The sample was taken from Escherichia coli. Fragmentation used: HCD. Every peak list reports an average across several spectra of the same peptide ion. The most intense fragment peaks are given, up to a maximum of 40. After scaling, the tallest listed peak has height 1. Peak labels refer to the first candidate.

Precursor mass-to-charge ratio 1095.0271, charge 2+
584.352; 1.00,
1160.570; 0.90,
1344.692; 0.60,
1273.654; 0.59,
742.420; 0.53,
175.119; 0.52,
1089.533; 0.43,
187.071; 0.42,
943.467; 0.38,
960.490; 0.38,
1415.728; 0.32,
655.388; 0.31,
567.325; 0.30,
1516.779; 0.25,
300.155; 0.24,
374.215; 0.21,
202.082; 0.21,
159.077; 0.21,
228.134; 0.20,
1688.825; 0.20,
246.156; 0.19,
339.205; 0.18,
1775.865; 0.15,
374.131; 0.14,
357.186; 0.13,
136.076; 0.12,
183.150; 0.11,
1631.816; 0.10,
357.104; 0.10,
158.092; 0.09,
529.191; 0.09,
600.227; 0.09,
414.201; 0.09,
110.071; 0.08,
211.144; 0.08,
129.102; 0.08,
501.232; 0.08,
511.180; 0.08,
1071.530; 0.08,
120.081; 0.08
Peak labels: 175.119: y1; 246.156: y2; 374.215: y3; 584.352: y5; 655.388: y6; 742.420: y7; 960.490: y8; 1089.533: y9; 1160.570: y10; 1273.654: y11; 1344.692: y12; 1415.728: y13; 1516.779: y14; 1631.816: y15; 1688.825: y16; 1775.865: y17; 187.071: b2; 300.155: b3; 414.201: b4; 501.232: b5; 158.092: y1-NH3; 357.186: y3-NH3; 567.325: y5-NH3; 943.467: y8-NH3; 1071.530: y9-H2O; 159.077: a2; 183.150: int PI-CO; 202.082: int NS; 211.144: int PI; 228.134: int LN; 339.205: int PIQ; 374.131: int NSGD
Top hit: DALNSGDTAALAEW(diox)SAPIQAR (99%)
PTMs: dioxidation on W14
Taxon: Escherichia coli
Residues whose order the peaks leave open: D1-A2, P17-I18